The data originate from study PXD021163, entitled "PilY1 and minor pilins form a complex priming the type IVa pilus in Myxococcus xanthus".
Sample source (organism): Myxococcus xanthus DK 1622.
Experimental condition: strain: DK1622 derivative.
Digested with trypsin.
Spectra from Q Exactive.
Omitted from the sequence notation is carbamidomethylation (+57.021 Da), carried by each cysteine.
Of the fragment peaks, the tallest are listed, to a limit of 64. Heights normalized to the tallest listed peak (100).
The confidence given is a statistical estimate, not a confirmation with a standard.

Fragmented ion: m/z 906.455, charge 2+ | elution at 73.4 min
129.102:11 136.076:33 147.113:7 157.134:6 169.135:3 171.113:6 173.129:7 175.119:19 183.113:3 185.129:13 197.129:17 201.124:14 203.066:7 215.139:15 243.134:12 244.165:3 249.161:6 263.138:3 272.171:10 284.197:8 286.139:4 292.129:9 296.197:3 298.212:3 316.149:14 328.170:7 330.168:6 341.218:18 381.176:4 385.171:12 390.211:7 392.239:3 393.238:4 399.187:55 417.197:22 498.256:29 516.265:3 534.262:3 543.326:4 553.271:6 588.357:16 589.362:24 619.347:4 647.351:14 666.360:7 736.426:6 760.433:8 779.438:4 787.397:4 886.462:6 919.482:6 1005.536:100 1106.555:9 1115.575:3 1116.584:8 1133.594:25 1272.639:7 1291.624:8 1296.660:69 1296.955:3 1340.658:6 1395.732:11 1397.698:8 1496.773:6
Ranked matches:
1. SDITVYQPELLYTGGR | fairly confident
PTMs: none | Molecular formula: C81H126N20O27 | Share of listed intensity explained: 65% | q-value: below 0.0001 | From protein: Formiminoglutamate deiminase (hutF, Q1DDK2) | Protein positions: 2-17 | Species: Myxococcus xanthus | Observed mass: 1810.895 Da
Peak annotations: 1005.536 is y9+, 1296.660 is y11+, 399.187 is b4-H2O+, 136.076 is immonium Y, 498.256 is b5-H2O+, 1133.594 is y10+, 417.197 is b4+, 175.119 is y1+, 197.129 is IT-H2O internal, 215.139 is IT internal, 201.124 is TV internal, 316.149 is b3+, 243.134 is EL internal, 1395.732 is y12+, 292.129 is YQ internal, 173.129 is TV-CO internal, 666.360 is y6+, 390.211 is y4+, 203.066 is b2+, 330.168 is DIT internal, 1496.773 is y13+, 553.271 is y5+, 779.438 is y7+, 183.113 is TV-H2O internal, 516.265 is b5+, 1115.575 is y10-H2O+, 263.138 is VY internal